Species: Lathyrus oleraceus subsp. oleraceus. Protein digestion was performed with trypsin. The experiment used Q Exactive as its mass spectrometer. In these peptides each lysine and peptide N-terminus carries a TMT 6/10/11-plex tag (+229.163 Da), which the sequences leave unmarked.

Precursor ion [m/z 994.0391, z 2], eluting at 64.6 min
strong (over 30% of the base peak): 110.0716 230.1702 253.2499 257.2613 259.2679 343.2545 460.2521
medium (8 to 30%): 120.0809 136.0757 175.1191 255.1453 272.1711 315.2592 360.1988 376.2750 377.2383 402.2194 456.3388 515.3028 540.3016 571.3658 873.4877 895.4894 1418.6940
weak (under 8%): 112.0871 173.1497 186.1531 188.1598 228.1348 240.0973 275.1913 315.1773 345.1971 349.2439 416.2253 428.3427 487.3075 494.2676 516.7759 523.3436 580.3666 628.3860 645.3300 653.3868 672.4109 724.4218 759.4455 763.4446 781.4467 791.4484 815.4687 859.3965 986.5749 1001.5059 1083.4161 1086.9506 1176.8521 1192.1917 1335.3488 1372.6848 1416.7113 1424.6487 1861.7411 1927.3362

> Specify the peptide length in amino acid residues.
The peptide has 16 residues.

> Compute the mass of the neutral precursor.
The calculation (m/z − 1.00728) × 2 returns 1986.064 Da.

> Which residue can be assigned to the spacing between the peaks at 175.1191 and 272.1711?
For a gap of 97.0520, the match is proline (P), with residue mass 97.0528.

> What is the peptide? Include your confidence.
LLDTSNIANQLDSTPR, 99%

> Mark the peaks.
230.1702 [tag ion]; 460.2521 [y4]; 343.2545 [b1]; 571.3658 [b3]; 873.4877 [b6]; 315.2592 [a1]; 255.1453 [y2-NH3]; 175.1191 [y1]; 272.1711 [y2]; 456.3388 [b2]; 986.5749 [b7]; 1416.7113 [y13]; 1001.5059 [y9]; 428.3427 [a2]; 759.4455 [b5]; 672.4109 [b4]; 112.0871 [Imm-R-NH3]

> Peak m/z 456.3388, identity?
m/z 456.3388, ion b2, the first 2 residues (LL), charge 1+.

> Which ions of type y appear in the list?
y1, y2, y4, y9 and y13.

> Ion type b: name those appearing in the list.
b1, b2, b3, b4, b5, b6 and b7.

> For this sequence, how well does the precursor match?
The error is +2.6 ppm, given a calculated m/z of 994.0365.